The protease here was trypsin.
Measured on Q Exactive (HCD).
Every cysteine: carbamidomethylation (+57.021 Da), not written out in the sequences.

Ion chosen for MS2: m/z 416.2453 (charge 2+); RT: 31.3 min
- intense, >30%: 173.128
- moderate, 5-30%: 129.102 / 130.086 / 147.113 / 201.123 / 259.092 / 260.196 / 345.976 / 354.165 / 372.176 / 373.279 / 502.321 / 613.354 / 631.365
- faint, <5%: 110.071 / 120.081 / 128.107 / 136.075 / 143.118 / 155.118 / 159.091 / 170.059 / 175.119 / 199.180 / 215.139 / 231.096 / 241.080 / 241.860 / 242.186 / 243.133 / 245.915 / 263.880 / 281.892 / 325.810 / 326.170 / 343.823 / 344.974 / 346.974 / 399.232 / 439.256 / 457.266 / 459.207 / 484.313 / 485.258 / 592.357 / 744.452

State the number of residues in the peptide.
It contains 7 residues.

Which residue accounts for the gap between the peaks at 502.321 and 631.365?
It works out to 129.044, which fits glutamate (E) (residue mass 129.043).

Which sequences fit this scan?
SLEEIIK (99%)

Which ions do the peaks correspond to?
m/z 129.102: y1-H2O
m/z 130.086: y1-NH3
m/z 147.113: y1
m/z 173.128: a2
m/z 201.123: b2
m/z 215.139: internal-LE-CO
m/z 231.096: internal-EE-CO
m/z 241.080: internal-EE-H2O
m/z 242.186: y2-H2O
m/z 243.133: internal-LE
m/z 259.092: internal-EE
m/z 260.196: y2
m/z 354.165: internal-LEE-H2O
m/z 372.176: internal-LEE
m/z 373.279: y3
m/z 459.207: b4
m/z 484.313: y4-H2O
m/z 485.258: internal-LEEI
m/z 502.321: y4
m/z 613.354: y5-H2O
m/z 631.365: y5
m/z 744.452: y6

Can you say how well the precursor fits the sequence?
Theoretical m/z = 416.2447, thus error = +1.3 ppm.

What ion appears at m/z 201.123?
The m/z 201.123 peak is b2, meaning the first 2 residues (SL), charge 1+.

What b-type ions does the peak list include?
b2 and b4.